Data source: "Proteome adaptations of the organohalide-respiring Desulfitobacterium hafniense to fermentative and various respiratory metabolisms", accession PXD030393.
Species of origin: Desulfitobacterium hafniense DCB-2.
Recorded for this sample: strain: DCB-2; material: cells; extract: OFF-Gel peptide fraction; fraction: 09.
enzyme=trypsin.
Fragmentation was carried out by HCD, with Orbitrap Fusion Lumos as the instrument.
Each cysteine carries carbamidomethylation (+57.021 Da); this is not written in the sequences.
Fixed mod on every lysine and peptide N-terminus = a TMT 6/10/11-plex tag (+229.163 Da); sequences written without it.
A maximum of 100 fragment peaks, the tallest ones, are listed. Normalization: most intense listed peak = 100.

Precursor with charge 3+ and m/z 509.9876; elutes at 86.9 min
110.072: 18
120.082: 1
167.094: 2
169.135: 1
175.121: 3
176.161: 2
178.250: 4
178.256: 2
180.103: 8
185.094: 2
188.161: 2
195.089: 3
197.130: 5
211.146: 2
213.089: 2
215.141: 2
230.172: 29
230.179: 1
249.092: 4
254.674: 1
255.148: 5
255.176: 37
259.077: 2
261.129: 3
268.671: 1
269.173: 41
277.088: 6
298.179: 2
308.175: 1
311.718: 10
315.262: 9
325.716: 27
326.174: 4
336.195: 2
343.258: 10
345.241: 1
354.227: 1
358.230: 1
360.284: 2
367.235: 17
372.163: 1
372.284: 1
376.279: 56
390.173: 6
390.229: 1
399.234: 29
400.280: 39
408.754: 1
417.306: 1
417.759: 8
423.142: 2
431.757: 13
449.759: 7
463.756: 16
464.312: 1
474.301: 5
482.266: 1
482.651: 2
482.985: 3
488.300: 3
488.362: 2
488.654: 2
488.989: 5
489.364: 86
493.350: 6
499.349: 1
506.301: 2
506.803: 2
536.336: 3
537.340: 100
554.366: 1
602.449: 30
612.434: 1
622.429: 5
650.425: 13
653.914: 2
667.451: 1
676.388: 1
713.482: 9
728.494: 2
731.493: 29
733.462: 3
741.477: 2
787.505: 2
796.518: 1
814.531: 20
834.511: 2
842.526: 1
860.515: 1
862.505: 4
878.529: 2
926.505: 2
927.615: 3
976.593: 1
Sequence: IGHLM[Oxidation]EILK
P(correct): 0.99
Calculated mass: 1526.9260 Da | Error: +9.8 ppm | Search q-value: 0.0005 | Protein: ABC transporter ATP-binding protein (Dhaf_2604, B8FVC2) | Species: Desulfitobacterium hafniense | Precursor neutral mass: 1526.941 Da
Interpreted peaks:
- imm H, 110.072
- int. GH-CO, 167.094
- int. GH, 195.089
- intact tag, 230.172
- int. M[Oxidation]E-CO, 249.092
- int. M[Oxidation]E-H2O, 259.077
- int. LM[Oxidation], 261.129
- b3++, 269.173
- int. M[Oxidation]E, 277.088
- int. GHL, 308.175
- a1, 315.262
- b4++, 325.716
- b1, 343.258
- int. LM[Oxidation]E-H2O, 372.163
- a2, 372.284
- y1, 376.279
- int. LM[Oxidation]E, 390.173
- b5-H2O++, 390.229
- b5++, 399.234
- b2, 400.280
- b6++, 463.756
- parent-CH4SO+++, 488.654
- y2, 489.364
- b3, 537.340
- y3, 602.449
- a4, 622.429
- b4, 650.425
- y4-H2O, 713.482
- y4, 731.493
- b5-CH4SO, 733.462
- y5-CH4SO, 814.531
- y5-H2O, 860.515
- b6-CH4SO, 862.505
- y5, 878.529
- b6, 926.505
- y6-CH4SO, 927.615